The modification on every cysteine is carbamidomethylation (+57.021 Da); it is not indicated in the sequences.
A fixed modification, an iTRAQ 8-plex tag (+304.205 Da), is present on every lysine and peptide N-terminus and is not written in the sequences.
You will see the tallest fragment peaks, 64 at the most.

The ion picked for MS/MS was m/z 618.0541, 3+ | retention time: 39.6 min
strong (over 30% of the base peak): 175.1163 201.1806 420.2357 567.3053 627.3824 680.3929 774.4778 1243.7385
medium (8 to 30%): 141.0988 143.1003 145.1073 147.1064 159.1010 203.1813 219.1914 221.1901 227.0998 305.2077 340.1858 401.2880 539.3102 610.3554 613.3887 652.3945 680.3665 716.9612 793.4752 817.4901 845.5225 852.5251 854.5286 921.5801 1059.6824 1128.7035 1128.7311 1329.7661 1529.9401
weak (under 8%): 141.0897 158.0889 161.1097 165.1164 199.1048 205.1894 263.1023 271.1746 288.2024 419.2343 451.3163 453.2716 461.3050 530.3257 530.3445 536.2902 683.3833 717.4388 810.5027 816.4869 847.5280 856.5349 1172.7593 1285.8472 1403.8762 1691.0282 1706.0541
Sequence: DFLLKPELLR
Confidence in the match: 0.99
Also possible: -
Formula: C73[13C]14H146N20[15N]2O21
Calculated monoisotopic mass: 1851.1443 Da
Error: -2.1 ppm
Explained intensity: 57%
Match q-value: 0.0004
Measured neutral mass: 1851.140 Da
Order not fixed by the main ion series: none
Marked peaks: 175.1163 = y1, 227.0998 = internal-PE, 271.1746 = y2-NH3, 288.2024 = y2, 340.1858 = internal-PEL, 401.2880 = y3, 420.2357 = b1, 453.2716 = internal-PELL, 530.3257 = y4, 530.3445 = y6++, 539.3102 = a2, 567.3053 = b2, 610.3554 = y5-NH3, 613.3887 = b5++, 627.3824 = y5, 652.3945 = a3, 680.3929 = b3, 716.9612 = y9++, 717.4388 = b7-H2O++, 774.4778 = b8-NH3++, 793.4752 = b4, 1059.6824 = y6, 1172.7593 = y7, 1285.8472 = y8

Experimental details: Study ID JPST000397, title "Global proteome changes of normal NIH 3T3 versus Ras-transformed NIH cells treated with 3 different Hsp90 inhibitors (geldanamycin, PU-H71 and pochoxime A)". Biological source: Mus musculus. Experimental condition: material: cultured fibroblast cells; time: 24 h treatment; medium: DMEM with 10% fetal bovine serum; mixed in run: normal NIH-3T3 and Ras-transformed NIH-3T3 cells treated with vehicle (DMSO), geldanamycin, PU-H71 or pochoxime A. Proteins were digested with trypsin. Which instrument? TripleTOF 5600.